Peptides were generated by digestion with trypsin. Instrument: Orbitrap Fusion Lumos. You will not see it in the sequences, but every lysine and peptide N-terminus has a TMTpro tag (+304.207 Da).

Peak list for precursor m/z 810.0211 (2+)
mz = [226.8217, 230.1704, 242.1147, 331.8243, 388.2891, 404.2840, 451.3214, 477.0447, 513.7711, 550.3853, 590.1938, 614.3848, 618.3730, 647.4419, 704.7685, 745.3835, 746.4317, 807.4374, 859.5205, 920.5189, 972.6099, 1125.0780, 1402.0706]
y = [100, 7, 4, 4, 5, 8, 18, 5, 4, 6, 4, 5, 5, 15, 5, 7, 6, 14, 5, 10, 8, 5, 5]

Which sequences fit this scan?
VVDQLLPVK (prob. 0.99)

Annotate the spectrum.
404.2840 b1; 451.3214 y1; 550.3853 y2; 618.3730 b3; 647.4419 y3; 746.4317 b4; 859.5205 b5; 972.6099 b6

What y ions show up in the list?
y1, y2 and y3.

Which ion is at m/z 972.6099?
For m/z 972.6099, the assignment is b6: the first 6 residues (VVDQLL), charge 1+.